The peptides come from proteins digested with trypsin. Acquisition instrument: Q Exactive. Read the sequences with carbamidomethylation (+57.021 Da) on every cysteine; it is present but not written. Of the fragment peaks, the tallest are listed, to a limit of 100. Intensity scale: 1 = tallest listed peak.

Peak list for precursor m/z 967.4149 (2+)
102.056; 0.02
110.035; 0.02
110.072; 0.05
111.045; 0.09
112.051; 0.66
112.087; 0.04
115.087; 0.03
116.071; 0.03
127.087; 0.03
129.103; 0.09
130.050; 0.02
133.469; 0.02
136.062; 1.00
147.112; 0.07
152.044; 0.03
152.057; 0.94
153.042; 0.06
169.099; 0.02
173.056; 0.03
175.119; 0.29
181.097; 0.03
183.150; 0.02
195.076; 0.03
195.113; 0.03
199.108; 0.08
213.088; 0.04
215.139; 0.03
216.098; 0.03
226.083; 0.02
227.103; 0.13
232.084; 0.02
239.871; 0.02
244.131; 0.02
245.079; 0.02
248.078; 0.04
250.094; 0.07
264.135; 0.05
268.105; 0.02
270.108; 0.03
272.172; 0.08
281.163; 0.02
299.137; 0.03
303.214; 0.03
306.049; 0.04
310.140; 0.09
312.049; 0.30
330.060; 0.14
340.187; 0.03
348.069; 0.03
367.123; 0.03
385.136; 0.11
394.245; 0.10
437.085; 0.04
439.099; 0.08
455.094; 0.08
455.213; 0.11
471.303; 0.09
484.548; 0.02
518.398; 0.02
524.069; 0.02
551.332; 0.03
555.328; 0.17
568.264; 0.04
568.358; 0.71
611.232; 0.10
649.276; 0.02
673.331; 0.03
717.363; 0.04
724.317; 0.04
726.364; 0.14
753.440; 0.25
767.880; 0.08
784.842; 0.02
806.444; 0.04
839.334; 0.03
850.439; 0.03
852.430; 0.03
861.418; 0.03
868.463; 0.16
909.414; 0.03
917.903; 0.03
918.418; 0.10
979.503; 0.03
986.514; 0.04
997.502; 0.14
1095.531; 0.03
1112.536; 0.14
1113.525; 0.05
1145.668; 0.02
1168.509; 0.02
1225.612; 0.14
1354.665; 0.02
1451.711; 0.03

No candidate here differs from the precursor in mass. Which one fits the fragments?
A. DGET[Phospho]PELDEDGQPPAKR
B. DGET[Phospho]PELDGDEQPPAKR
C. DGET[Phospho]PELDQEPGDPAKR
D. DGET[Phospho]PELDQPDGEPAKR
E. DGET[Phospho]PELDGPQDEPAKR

The answer is DGET[Phospho]PELDEDGQPPAKR, option A. Matched b and y fragment ions: 13 for A, 11 for B, 10 for C, 10 for D and 10 for E.

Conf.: 0.99
Peaks accounted for: y1 (175.119), y2 (303.214), y4 (471.303), y5 (568.358), y7 (753.440), y8 (868.463), y9 (997.502), y10 (1112.536), y11 (1225.612), y12 (1354.665), y13 (1451.711), y13(2+) (726.364), b2 (173.056), y5-NH3 (551.332), y9-H2O (979.503), y13-H2O(2+) (717.363), y14-H3PO4(2+) (767.880), b4-H3PO4 (385.136), b6-H3PO4 (611.232), b7-H3PO4 (724.317), b8-H3PO4 (839.334), precursor-H3PO4(2+) (918.418), internal-PEL (340.187), internal-PPAK (394.245), internal-PELD (455.213), immonium E (102.056), immonium R-NH3 (112.087)